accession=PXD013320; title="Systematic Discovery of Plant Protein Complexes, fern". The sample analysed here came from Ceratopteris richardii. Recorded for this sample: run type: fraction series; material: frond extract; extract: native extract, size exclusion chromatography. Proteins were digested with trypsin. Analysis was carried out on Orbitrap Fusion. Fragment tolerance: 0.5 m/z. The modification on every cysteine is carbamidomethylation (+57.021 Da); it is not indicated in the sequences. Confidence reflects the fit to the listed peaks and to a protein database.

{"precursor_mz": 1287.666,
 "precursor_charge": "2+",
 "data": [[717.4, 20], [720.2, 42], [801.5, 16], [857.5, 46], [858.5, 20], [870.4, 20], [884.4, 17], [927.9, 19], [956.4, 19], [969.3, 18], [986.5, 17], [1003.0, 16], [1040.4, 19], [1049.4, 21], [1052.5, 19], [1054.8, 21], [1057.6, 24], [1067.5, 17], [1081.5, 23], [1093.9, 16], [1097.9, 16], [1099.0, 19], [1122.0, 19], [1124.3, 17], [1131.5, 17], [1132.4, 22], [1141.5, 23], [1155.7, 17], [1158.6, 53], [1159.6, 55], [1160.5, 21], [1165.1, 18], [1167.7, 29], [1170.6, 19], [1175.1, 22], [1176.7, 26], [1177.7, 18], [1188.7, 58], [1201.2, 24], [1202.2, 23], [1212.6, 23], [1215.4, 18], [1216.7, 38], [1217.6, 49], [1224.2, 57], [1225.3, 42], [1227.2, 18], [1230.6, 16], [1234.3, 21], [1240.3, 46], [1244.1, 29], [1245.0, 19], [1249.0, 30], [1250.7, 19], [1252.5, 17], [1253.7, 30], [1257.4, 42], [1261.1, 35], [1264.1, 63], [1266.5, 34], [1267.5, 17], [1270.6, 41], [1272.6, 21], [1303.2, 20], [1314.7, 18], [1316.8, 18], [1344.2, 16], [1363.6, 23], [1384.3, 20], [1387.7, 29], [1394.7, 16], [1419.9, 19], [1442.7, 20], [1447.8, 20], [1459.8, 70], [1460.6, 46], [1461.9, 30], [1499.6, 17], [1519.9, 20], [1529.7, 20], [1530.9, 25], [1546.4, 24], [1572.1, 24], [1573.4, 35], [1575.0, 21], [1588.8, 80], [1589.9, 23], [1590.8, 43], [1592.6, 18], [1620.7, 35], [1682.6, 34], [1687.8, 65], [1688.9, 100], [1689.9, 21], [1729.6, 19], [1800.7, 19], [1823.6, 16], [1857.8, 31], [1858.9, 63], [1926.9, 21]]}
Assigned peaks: 720.2 is y7, 857.5 is y8 +H, 956.4 is y9 +V, 1057.6 is y10 +T, 1158.6 is y11 +T, 1459.8 is y14 +GLM, 1588.8 is y15 +E, 1687.8 is y16 +V, 1800.7 is y17 +I, 1857.8 is y18 +G, 1003.0 is y19^2+ +F, 1067.5 is y20^2+ +E, 1188.7 is y22^2+ +NQ, 717.4 is b6, 986.5 is b9 +GIV, 1272.6 is y12-NH3, 870.4 is b8-NH3, 858.5 is y8 isotope, 1589.9 is y15 isotope
Peptide matches:
  VVNQEFGIVEGLMTTVHATTATQK [99%]
Formula: C112H184N30O37S | Backbone bonds with an ion: 13 of 23 | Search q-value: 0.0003 | Organism: Ceratopteris richardii